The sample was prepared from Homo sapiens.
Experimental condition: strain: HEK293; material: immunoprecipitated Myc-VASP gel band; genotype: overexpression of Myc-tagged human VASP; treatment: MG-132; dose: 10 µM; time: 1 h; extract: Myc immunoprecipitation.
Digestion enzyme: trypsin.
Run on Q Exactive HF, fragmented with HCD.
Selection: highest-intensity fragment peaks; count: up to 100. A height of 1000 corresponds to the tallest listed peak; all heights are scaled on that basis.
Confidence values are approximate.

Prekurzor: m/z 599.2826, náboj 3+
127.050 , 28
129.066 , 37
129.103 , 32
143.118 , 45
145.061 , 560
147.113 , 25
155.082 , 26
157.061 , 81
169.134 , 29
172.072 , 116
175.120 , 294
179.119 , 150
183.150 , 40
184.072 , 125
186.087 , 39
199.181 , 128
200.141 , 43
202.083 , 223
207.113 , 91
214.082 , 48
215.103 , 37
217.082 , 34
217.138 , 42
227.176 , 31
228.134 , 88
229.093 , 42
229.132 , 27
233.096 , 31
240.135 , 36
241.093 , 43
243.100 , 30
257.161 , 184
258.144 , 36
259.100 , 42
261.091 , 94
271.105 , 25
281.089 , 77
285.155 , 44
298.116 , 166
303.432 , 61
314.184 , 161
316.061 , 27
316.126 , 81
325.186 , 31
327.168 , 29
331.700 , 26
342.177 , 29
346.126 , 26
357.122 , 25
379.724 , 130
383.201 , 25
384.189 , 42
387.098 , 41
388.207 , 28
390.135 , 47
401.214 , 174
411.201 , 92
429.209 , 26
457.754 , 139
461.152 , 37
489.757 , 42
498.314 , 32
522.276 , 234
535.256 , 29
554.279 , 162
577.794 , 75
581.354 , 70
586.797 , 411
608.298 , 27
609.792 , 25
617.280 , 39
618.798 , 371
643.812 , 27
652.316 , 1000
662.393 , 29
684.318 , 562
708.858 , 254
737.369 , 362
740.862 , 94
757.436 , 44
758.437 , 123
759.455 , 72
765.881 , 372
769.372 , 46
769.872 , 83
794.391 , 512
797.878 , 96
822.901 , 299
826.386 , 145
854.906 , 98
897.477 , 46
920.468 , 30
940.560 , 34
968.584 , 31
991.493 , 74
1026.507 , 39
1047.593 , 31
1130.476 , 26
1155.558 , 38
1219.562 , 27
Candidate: SGGGGLMEEM[+15.9949]NAMLARR
Reliability: weak, 60%
Also possible: SGGGGLMEEMNAM[+15.9949]LARR - very weak, 35%
The site of the modification is ambiguous.
From protein: Vasodilator-stimulated phosphoprotein (VASP, P50552)
Residues: 258-274
Species: Homo sapiens
Precursor neutral mass: 1794.826 Da
Fragment ions (best match):
| m/z | ion |
|---|---|
| 652.316 | y11-CH4SO++ |
| 684.318 | y11++ |
| 145.061 | b2 |
| 794.391 | y15-CH4SO++ |
| 586.797 | y10-CH4SO++ |
| 765.881 | y14-CH4SO++ |
| 618.798 | y10++ |
| 737.369 | y13-CH4SO++ |
| 822.901 | y16-CH4SO++ |
| 175.120 | y1 |
| 708.858 | y12-CH4SO++ |
| 522.276 | y9-CH4SO++ |
| 202.083 | b3 |
| 401.214 | a6 |
| 298.116 | b5-H2O |
| 554.279 | y9++ |
| 826.386 | y15++ |
| 457.754 | y8-CH4SO++ |
| 184.072 | b3-H2O |
| 172.072 | GGG internal |
| 854.906 | y16++ |
| 797.878 | y14++ |
| 740.862 | y12++ |
| 411.201 | b6-H2O |
| 228.134 | GGL internal |
| 769.872 | y13++ M+1 |
| 316.126 | b5 |
| 390.135 | MEE internal |
| 769.372 | y13++ |
| 285.155 | GGGL internal |
| 241.093 | b4-H2O |
| 489.757 | y8++ |
| 229.093 | GGGG internal |
| 259.100 | b4 |
| 498.314 | y4-NH3 |
| 127.050 | b2-H2O |
| 1219.562 | y10-NH3 |
| 429.209 | b6 |
| 609.792 | y10-H2O++ |